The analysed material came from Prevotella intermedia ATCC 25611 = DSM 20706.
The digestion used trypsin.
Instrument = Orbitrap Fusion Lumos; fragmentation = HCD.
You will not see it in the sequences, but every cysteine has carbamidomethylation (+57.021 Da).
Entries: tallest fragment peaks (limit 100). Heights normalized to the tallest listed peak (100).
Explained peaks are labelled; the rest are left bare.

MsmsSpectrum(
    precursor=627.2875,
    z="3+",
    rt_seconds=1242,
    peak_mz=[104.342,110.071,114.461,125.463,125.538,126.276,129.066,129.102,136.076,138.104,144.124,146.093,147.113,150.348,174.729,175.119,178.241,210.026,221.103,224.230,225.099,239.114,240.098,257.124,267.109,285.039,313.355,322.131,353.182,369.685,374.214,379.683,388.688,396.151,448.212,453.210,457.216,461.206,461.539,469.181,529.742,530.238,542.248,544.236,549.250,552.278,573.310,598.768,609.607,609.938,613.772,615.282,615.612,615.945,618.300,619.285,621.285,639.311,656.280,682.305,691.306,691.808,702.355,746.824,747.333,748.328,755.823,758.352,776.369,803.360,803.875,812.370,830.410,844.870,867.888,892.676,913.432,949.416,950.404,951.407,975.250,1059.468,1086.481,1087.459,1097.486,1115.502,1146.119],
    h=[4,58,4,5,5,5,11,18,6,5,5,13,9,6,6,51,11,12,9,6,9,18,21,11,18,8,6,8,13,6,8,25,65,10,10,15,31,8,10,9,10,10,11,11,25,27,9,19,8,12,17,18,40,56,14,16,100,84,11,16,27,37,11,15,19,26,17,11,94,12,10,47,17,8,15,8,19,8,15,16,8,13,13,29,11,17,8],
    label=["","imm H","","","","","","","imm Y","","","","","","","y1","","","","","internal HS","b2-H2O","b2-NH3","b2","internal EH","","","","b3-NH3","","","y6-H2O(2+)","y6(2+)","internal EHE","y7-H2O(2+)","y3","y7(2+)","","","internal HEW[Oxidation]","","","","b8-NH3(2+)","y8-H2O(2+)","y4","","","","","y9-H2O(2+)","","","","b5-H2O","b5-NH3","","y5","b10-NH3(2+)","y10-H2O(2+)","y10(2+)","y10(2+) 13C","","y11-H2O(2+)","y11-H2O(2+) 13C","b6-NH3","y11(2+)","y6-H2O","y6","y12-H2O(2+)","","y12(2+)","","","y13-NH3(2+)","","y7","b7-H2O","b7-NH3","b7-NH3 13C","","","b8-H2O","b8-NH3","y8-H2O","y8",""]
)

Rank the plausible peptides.
QQLEHEW[Oxidation]HHSVYDR
How sure: good, 90%

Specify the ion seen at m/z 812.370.
It is y12(2+) at m/z 812.370: the last 12 residues (LEHEWHHSVYDR), charge 2+.

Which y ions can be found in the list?
y1, y3, y4, y5, y6, y7, y8, y10, y11 and y12.

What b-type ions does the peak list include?
b2.

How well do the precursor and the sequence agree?
The computed m/z is 627.2872; the error is therefore +0.5 ppm.